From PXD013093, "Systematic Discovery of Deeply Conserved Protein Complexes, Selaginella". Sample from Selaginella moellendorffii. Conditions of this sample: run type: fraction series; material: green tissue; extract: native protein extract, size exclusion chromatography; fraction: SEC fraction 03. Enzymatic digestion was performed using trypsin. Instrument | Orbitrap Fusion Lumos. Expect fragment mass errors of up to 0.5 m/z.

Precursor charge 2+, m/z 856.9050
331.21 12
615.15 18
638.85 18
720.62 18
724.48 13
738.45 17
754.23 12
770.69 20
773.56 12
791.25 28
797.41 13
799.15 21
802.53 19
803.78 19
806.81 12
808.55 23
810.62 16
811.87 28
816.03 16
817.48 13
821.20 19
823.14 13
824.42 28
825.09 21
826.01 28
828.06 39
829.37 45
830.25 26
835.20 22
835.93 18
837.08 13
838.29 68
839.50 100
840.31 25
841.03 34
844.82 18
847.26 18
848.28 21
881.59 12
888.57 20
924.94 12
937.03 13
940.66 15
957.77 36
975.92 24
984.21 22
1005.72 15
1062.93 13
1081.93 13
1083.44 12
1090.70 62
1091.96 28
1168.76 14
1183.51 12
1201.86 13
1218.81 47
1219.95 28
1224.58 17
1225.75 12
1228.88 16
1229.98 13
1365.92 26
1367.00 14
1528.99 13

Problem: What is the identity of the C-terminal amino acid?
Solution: That is lysine (K).

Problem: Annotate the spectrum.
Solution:
mz,ion
331.21,y3
773.56,y7
888.57,y8
1090.70,y10
1218.81,y11
1365.92,y12
1528.99,y13
738.45,b6
940.66,b8
1168.76,b10
808.55,b7-NH3
848.28,precursor-H2O^2
1219.95,y11+i
1367.00,y12+i

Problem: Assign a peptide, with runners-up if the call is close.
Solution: SPYFQDSDEVTLSPK
Confidence in the match: 0.99

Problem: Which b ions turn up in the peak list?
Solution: b6, b8 and b10.

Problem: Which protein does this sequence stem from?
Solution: Peroxin/Ferlin domain-containing protein (SELMODRAFT_447723, D8T1T1), residues 1706 to 1720.